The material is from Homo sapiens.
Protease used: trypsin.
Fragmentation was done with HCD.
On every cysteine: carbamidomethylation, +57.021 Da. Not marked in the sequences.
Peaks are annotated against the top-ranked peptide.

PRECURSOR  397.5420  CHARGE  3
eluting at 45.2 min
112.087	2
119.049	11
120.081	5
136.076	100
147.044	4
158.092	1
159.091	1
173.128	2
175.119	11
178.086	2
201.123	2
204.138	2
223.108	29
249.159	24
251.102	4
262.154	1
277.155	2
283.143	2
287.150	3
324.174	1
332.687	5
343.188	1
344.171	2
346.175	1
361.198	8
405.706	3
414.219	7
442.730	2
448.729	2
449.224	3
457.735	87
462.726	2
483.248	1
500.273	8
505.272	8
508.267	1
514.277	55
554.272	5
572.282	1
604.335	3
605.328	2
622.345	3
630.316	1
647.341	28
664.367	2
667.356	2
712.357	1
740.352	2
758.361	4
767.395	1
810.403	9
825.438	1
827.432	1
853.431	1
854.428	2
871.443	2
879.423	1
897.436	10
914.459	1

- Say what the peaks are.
  - imm. R-NH3, 112.09
- imm. F, 120.08
- imm. Y, 136.08
- y1-NH3, 158.09
- imm. W, 159.09
- internal-LS-CO, 173.13
- y1, 175.12
- internal-LS, 201.12
- internal-SY-CO, 223.11
- a2, 249.16
- internal-SY, 251.10
- b2, 277.16
- y4-NH3 2+, 324.17
- y4 2+, 332.69
- y2-H2O, 343.19
- y2-NH3, 344.17
- b3-H2O, 346.18
- y2, 361.20
- y5-NH3 2+, 405.71
- y5 2+, 414.22
- y6-H2O 2+, 448.73
- y6-NH3 2+, 449.22
- y6 2+, 457.74
- y3-NH3, 500.27
- y7-H2O 2+, 505.27
- y7 2+, 514.28
- internal-SYFR, 554.27
- y4-NH3, 647.34
- y4, 664.37
- y5-NH3, 810.40
- y5, 827.43
- y6-NH3, 897.44
- y6, 914.46

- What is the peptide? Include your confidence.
  YLSYFRWR [99%]